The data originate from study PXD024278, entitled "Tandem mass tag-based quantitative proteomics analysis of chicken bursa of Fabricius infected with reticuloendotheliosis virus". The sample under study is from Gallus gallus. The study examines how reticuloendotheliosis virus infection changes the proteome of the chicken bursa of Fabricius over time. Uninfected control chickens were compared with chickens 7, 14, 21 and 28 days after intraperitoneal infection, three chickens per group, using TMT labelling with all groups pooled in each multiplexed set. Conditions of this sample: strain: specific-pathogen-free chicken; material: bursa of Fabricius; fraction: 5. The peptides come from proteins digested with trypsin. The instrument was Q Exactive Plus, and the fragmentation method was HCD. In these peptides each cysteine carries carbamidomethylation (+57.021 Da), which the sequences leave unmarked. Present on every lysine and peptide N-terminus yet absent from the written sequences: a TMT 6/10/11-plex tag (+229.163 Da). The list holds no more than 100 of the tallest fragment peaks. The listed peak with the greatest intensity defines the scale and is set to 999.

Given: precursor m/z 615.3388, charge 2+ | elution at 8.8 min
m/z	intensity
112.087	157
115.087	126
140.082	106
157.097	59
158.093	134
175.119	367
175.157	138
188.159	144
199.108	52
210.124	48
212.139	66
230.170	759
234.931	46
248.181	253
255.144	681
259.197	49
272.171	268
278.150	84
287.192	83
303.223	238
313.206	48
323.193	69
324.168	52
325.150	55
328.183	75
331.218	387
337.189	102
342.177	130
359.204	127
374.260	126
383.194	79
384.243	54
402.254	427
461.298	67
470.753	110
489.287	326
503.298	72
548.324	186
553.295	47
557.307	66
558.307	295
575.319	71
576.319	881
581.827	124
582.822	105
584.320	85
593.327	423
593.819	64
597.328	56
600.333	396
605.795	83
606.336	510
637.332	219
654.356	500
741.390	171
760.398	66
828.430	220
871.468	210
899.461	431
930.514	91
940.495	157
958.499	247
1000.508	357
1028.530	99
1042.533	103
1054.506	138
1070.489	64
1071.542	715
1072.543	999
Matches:
1) TASSPPTSPR	high, 99%
Modifications: only the fixed ones | Error: +1.3 ppm | Bonds covered: 8 of 9 | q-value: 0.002 | Neutral mass: 1228.663 Da
Marked peaks: 112.087 (imm R-NH3), 158.093 (y1-NH3), 175.119 (y1), 199.108 (int(PT)), 230.170 (cleaved tag), 255.144 (y2-NH3), 272.171 (y2), 303.223 (a1), 331.218 (b1), 342.177 (y3-NH3), 359.204 (y3), 374.260 (a2), 383.194 (int(SPPT)), 384.243 (b2-H2O), 402.254 (b2), 461.298 (a3), 489.287 (b3), 548.324 (a4), 557.307 (y5), 558.307 (b4-H2O), 576.319 (b4), 606.336 (precursor-H2O^2), 637.332 (y6-NH3), 654.356 (y6), 741.390 (y7), 828.430 (y8), 871.468 (b7), 899.461 (y9), 930.514 (a8), 940.495 (b8-H2O), 958.499 (b8)